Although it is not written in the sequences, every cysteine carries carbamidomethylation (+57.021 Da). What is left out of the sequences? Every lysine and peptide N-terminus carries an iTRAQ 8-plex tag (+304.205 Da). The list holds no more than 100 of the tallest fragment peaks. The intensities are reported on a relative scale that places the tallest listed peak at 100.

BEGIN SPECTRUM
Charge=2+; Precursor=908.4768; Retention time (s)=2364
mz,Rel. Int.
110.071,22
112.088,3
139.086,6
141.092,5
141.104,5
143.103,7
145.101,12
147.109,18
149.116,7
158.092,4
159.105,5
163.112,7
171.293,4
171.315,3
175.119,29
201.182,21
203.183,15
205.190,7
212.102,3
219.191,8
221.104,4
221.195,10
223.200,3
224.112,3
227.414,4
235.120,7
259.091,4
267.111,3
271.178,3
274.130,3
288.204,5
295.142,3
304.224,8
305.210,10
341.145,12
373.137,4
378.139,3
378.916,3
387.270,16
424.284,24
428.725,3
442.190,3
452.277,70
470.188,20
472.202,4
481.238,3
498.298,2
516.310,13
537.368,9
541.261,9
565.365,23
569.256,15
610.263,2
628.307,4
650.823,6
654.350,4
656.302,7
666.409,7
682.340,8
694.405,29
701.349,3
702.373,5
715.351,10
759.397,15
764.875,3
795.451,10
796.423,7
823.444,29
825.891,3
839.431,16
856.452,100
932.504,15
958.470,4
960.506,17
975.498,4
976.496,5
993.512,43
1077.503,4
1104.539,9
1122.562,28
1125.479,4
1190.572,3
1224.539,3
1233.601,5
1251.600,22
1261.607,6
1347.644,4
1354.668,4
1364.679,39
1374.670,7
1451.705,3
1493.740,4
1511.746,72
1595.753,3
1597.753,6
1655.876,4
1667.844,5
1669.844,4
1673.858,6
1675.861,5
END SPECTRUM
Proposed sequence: FLEEHPGGEEVLR - 0.99
Formula: C74[13C]7H126N21[15N]O25
Calculated mass: 1814.9470 Da
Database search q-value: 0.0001
Observed mass: 1814.939 Da
Fragment annotation: imm(H) = 110.071, imm(R-NH3) = 112.088, y1-NH3 = 158.092, y1 = 175.119, internal PGG = 212.102, internal HP = 235.120, internal EE = 259.091, y2-NH3 = 271.178, y2 = 288.204, intact tag = 305.210, internal PGGE = 341.145, y3 = 387.270, a1 = 424.284, y8++ = 428.725, b1 = 452.277, internal PGGEE = 470.188, y4-H2O = 498.298, y4 = 516.310, a2 = 537.368, b2 = 565.365, internal PGGEEV = 569.256, b9++ = 650.823, a3 = 666.409, b3 = 694.405, y6 = 702.373, b10++ = 715.351, y7 = 759.397, b11++ = 764.875, a4 = 795.451, b4 = 823.444, y8-NH3 = 839.431, y8 = 856.452, b5 = 960.506, y9-H2O = 975.498, y9-NH3 = 976.496, y9 = 993.512, y10-H2O = 1104.539, y10 = 1122.562, y11-H2O = 1233.601, y11 = 1251.600, y12-NH3 = 1347.644, y12 = 1364.679

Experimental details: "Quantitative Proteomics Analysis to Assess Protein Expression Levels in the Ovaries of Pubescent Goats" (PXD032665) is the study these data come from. The analysed material came from Capra hircus. Recorded for this sample: strain: Anhui white goat; material: ovary; itraq mix: prepubertal and pubertal ovaries. Proteins were proteolysed with trypsin. Instrument used: Q Exactive HF.